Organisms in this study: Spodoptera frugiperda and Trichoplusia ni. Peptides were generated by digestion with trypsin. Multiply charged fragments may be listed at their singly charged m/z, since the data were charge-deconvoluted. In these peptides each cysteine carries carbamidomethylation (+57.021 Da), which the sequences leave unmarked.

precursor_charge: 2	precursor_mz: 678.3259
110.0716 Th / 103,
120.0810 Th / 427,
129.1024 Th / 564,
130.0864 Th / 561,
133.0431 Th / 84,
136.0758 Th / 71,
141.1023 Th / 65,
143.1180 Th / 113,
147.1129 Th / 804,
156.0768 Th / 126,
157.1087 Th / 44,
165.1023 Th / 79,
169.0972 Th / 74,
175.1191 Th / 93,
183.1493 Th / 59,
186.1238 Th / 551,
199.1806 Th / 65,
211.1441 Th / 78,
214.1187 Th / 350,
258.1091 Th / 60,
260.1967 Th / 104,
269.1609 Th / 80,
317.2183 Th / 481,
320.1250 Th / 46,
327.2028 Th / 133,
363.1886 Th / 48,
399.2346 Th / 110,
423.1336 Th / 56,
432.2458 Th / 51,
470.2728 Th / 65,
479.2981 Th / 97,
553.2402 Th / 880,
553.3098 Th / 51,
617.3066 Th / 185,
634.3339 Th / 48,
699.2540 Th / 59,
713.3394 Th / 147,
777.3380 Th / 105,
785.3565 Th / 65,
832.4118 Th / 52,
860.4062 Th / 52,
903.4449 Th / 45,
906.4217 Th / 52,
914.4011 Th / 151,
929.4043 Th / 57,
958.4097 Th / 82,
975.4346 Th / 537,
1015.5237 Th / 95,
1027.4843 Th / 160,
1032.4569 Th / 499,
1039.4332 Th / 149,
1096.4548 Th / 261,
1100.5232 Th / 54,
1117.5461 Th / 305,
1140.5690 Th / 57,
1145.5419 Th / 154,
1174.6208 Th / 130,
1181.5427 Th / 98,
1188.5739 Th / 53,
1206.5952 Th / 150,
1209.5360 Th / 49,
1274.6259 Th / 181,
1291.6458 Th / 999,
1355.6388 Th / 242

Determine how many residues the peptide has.
11 amino acid residues.

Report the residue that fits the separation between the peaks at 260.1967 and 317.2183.
Peak-to-peak difference 57.0216; matches glycine (G), residue mass 57.0215.

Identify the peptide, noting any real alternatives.
RLEAM[Oxidation]CFDGIK (confident)

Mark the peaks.
120.08 = immonium F, 129.10 = y1-H2O, 130.09 = y1-NH3, 133.04 = immonium C(cam), 147.11 = y1, 260.20 = y2, 317.22 = y3, 320.13 = int FDG, 399.23 = b3, 423.13 = int CFD, 432.25 = y4, 470.27 = b4, 553.31 = b5-CH4SO, 617.31 = b5, 713.34 = b6-CH4SO, 777.34 = b6, 860.41 = b7-CH4SO, 975.43 = b8-CH4SO, 1032.46 = b9-CH4SO, 1039.43 = b8, 1096.45 = b9, 1145.54 = b10-CH4SO, 1181.54 = y10-H2O, 1209.54 = b10, 1355.64 = parent

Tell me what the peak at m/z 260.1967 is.
The ion y2 gives the peak at m/z 260.1967; it corresponds to the last 2 residues (IK), charge 1+.

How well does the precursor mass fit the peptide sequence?
The expected m/z is 678.3259, making the error -0.1 ppm.

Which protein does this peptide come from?
Eukaryotic translation initiation factor 4C (LOC118267011, A0A2H1WP48, Spodoptera frugiperda), residues 46 to 56.